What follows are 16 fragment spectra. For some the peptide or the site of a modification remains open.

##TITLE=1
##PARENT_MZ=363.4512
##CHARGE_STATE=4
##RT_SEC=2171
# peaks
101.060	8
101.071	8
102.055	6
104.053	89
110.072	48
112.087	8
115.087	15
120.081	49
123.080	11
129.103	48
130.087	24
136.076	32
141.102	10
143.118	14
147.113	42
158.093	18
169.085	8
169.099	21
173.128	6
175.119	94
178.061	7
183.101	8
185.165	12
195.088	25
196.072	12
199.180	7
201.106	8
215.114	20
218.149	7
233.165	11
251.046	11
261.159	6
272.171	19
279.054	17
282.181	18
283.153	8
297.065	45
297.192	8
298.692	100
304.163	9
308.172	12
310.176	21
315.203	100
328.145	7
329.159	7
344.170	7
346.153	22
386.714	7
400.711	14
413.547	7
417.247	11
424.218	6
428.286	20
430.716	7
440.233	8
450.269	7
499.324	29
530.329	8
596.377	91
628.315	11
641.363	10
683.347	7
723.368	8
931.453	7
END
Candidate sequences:
1. VIGHLAHGNLEYK, probable
Elemental formula: C66H103N19O18
Calculated mass: 1449.7728 Da
Share of listed intensity explained: 19%
Bond coverage: 5 of 12
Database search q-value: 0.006
Peaks accounted for:
147.113 y1
310.176 y2
723.368 y6
430.716 y7++
413.547 y11+++
129.103 y1-H2O
130.087 y1-NH3
185.165 a2
102.055 E immonium
110.072 H immonium
136.076 Y immonium

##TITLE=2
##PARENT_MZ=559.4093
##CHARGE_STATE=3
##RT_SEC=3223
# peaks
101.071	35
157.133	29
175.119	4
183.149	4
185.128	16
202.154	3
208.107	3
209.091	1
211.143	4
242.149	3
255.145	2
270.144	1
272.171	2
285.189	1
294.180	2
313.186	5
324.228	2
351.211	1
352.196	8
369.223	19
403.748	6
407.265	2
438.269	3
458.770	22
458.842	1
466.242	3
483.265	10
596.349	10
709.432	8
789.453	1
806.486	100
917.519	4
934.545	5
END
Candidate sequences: no reliable match

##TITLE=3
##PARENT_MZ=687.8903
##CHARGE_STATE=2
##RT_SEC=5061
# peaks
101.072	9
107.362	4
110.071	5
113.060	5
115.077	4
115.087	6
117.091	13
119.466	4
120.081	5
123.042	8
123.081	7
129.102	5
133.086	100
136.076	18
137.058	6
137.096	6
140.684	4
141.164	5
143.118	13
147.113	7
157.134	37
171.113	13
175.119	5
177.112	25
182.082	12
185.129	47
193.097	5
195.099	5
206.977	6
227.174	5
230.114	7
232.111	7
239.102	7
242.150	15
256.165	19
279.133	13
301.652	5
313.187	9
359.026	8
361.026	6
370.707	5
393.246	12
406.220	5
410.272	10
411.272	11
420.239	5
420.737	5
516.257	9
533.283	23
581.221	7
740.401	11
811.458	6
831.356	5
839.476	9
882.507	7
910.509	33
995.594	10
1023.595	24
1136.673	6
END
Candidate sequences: none found

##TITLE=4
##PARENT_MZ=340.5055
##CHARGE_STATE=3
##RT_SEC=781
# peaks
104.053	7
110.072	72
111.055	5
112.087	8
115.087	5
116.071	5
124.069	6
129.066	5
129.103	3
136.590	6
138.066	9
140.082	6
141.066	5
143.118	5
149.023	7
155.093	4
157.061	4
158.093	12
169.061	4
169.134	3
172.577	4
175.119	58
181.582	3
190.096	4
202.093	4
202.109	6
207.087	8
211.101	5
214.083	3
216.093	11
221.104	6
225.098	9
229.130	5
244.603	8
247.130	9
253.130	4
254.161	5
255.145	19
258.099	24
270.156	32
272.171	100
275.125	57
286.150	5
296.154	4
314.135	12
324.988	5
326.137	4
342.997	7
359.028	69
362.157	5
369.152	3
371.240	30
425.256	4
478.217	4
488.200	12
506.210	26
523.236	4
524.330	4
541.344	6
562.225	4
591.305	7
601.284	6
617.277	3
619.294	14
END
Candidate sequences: unidentified

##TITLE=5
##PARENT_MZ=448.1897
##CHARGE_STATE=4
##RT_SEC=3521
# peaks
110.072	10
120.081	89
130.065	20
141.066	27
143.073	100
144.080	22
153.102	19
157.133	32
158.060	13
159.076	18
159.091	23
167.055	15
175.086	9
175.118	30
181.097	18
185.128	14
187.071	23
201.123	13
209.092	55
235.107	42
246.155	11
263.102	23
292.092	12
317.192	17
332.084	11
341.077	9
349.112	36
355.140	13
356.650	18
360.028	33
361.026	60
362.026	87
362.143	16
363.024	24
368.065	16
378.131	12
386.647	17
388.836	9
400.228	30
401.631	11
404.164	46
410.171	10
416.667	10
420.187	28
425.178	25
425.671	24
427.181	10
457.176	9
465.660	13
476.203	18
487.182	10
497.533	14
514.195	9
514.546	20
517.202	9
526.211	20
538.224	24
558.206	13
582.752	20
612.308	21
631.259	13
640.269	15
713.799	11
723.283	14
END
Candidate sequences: none found

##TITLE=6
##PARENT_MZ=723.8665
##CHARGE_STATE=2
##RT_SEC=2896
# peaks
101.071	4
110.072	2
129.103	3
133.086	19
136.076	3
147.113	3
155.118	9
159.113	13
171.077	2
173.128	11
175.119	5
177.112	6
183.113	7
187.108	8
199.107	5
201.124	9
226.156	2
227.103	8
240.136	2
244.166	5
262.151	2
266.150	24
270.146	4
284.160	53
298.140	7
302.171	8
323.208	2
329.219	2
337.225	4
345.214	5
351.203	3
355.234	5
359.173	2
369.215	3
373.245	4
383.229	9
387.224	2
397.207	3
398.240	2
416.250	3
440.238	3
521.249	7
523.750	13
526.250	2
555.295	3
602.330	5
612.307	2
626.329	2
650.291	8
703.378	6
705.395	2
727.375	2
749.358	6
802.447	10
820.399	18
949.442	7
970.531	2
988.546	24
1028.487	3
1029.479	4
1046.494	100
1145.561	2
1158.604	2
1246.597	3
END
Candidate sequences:
1. ISTVPEAVEMQSR, probable
Elemental formula: C60H103N17O22S
Calculated mass: 1445.7184 Da
Share of listed intensity explained: 58%
Bond coverage: 10 of 12
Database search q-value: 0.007
Peaks accounted for:
175.119 y1
262.151 y2
521.249 y4
650.291 y5
749.358 y6
820.399 y7
949.442 y8
1046.494 y9
523.750 y9++
1145.561 y10
201.124 b2
302.171 b3
1028.487 y9-H2O
183.113 b2-H2O
284.160 b3-H2O
383.229 b4-H2O
173.128 a2
199.107 internal-PE-CO
227.103 internal-PE
298.140 internal-PEA
397.207 internal-VPEA
526.250 internal-PEAVE
101.071 Q immonium

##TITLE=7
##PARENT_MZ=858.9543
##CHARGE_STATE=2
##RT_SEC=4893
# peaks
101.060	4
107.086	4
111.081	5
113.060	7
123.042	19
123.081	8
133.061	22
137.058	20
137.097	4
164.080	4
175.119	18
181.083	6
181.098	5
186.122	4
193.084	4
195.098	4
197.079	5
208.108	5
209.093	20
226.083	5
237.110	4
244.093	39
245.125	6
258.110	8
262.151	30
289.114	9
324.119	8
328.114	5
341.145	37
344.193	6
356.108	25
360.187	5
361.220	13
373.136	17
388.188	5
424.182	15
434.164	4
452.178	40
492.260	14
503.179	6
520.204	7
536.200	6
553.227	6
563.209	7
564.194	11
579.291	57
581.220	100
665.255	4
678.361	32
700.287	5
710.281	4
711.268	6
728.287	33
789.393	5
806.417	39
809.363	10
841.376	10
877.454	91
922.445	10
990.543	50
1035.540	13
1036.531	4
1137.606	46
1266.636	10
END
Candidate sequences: not identified

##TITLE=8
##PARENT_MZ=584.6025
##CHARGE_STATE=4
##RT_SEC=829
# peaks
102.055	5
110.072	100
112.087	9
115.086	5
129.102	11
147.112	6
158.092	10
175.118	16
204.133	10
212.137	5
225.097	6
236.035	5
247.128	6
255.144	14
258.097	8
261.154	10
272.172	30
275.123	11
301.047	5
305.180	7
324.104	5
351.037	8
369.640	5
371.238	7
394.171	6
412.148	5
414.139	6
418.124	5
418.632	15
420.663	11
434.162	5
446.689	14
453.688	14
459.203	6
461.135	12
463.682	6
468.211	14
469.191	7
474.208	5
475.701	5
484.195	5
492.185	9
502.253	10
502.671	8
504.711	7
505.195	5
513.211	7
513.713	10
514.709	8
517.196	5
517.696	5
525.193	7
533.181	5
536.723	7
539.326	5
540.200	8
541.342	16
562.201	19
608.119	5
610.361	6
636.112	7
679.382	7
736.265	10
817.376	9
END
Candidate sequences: no peptide assigned

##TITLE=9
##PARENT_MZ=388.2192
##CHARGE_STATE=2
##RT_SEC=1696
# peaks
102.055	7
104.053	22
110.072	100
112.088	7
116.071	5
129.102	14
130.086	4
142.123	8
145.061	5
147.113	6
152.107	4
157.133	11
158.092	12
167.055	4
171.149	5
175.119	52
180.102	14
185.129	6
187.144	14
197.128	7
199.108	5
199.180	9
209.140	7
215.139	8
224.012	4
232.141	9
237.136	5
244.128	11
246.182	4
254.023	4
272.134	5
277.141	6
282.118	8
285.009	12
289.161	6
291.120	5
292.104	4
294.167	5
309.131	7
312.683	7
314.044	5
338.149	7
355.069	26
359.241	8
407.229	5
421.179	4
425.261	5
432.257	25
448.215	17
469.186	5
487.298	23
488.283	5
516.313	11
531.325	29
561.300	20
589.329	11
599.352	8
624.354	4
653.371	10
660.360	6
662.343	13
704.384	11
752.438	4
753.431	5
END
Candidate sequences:
1. LTISEGR, favoured
Peaks accounted for:
175.119 y1
232.141 y2
448.215 y4
561.300 y5
662.343 y6
215.139 b2
158.092 y1-NH3
197.128 b2-H2O
187.144 a2
102.055 E immonium
112.088 R-NH3 immonium

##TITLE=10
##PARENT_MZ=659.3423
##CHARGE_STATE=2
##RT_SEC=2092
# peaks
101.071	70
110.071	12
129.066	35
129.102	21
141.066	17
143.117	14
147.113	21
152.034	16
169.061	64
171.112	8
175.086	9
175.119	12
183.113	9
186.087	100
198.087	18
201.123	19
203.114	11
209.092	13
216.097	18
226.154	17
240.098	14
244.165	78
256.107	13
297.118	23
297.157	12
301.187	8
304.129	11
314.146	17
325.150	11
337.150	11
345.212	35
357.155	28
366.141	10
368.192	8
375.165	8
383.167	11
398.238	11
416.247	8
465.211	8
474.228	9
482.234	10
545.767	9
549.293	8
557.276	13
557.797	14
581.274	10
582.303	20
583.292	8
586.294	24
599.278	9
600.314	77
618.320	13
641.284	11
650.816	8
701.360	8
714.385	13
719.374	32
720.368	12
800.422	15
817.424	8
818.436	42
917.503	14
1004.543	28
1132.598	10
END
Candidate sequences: no confident match

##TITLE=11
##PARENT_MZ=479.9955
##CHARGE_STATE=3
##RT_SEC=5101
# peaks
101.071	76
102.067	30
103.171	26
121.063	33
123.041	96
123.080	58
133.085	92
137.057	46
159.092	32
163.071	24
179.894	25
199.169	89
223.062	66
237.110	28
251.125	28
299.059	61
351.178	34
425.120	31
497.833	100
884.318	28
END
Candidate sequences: no confident match

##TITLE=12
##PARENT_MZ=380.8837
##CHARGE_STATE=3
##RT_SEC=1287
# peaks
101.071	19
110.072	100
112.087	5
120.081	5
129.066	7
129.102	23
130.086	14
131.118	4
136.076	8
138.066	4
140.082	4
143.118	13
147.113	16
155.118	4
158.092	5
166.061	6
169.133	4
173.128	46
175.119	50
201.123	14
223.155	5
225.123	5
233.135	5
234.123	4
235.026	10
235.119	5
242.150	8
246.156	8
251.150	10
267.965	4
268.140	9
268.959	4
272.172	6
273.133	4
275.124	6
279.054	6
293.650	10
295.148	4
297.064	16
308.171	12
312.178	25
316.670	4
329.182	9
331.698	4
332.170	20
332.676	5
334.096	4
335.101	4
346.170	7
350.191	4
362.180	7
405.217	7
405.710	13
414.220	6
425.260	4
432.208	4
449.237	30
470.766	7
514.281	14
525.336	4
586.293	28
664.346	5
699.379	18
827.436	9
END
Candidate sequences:
1. LSLQHSGLASK, probable
Elemental formula: C49H85N15O16
Calculated mass: 1139.6299 Da
Share of listed intensity explained: 45%
Bond coverage: 5 of 10
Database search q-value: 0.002
Peaks accounted for:
147.113 y1
699.379 y7
350.191 y7++
827.436 y8
414.220 y8++
470.766 y9++
514.281 y10++
201.123 b2
129.102 y1-H2O
130.086 y1-NH3
405.217 y8-H2O++
405.710 y8-NH3++
173.128 a2
242.150 internal-GLA
329.182 internal-SLQ
101.071 Q immonium
110.072 H immonium

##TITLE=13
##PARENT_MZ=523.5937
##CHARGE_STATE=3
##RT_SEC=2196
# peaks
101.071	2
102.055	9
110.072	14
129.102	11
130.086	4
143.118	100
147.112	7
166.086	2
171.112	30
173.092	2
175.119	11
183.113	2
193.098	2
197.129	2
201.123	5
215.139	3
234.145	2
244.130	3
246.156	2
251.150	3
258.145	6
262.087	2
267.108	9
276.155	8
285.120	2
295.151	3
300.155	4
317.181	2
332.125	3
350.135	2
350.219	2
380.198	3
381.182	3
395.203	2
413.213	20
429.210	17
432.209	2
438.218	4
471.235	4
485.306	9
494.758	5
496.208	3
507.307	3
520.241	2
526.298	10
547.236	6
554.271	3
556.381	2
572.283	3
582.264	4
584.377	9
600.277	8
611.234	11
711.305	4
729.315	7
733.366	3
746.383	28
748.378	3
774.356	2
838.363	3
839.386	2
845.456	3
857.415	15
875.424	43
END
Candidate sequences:
1. KTAALVM[Oxidation]NIDDM[Oxidation]SK, probable
Elemental formula: C64H113N17O24S2
Calculated mass: 1567.7586 Da
Share of listed intensity explained: 15%
Bond coverage: 9 of 13
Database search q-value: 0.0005
Peaks accounted for:
147.112 y1
234.145 y2
381.182 y3
496.208 y4
611.234 y5
838.363 y7
485.306 b5
584.377 b6
845.456 b8
129.102 y1-H2O
130.086 y1-NH3
317.181 y3-CH4SO
432.209 y4-CH4SO
547.236 y5-CH4SO
556.381 a6

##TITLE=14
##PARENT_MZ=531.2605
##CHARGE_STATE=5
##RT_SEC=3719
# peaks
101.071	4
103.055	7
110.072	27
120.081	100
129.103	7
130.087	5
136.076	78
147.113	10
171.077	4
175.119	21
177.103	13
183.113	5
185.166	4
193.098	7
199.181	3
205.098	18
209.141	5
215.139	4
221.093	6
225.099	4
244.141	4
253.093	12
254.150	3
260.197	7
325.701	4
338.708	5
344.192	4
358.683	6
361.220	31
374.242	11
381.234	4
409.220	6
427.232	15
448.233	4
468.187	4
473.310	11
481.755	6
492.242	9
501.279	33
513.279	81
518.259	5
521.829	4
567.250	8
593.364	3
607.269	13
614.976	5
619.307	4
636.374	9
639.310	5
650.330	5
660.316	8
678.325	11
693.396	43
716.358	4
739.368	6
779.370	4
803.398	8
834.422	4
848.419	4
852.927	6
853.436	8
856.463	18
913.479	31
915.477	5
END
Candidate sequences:
1. DHTNVLMHVQGYFRPHIDSTER, probable
Elemental formula: C115H174N36O35S
Calculated mass: 2651.2663 Da
Share of listed intensity explained: 37%
Bond coverage: 9 of 21
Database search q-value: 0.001
Peaks accounted for:
175.119 y1
492.242 y4
607.269 y5
739.368 y12++
803.398 y13++
852.927 y14++
253.093 b2
468.187 b4
567.250 b5
225.099 a2
101.071 Q immonium
110.072 H immonium
120.081 F immonium
136.076 Y immonium

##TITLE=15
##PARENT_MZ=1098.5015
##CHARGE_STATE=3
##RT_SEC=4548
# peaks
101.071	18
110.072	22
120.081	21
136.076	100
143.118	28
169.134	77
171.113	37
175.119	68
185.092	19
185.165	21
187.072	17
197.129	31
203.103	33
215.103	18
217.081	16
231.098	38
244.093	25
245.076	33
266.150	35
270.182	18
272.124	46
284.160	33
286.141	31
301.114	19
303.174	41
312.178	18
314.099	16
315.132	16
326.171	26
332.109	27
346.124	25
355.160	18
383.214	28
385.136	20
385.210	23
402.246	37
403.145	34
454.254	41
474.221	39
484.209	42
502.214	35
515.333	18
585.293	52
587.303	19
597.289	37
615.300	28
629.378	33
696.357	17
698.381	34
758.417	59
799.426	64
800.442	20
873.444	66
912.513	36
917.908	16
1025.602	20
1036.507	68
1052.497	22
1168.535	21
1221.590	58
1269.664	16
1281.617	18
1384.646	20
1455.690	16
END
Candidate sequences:
1. VADQGEEGIVEADSADGSFM[Oxidation]DELLTLMAAHR, probable
Elemental formula: C137H217N37O53S2
Calculated mass: 3292.4864 Da
Share of listed intensity explained: 32%
Bond coverage: 12 of 30
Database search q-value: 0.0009
Peaks accounted for:
175.119 y1
312.178 y2
383.214 y3
454.254 y4
585.293 y5
698.381 y6
799.426 y7
912.513 y8
1025.602 y9
1269.664 y11
171.113 b2
286.141 b3
143.118 a2
244.093 internal-ADG
270.182 internal-GIV
301.114 internal-DQG
315.132 internal-ADQ
403.145 internal-EADS
101.071 Q immonium
110.072 H immonium
120.081 F immonium

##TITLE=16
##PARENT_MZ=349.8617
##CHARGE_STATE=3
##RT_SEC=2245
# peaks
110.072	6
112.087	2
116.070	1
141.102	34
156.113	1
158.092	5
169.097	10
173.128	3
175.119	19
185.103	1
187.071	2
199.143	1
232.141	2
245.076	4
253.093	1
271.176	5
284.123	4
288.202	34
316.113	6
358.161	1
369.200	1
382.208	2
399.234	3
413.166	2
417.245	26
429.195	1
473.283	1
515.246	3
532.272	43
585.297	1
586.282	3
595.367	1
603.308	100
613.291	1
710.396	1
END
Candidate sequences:
1. SLHDILHGR, probable
Elemental formula: C45H74N16O13
Calculated mass: 1046.5621 Da
Share of listed intensity explained: 12%
Bond coverage: 5 of 8
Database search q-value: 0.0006
Peaks accounted for:
175.119 y1
232.141 y2
369.200 y3
185.103 y3++
595.367 y5
710.396 y6
158.092 y1-NH3
173.128 a2
110.072 H immonium
112.087 R-NH3 immonium

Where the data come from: Proteolytic enzyme: trypsin. Which instrument and fragmentation? Q Exactive HF and HCD.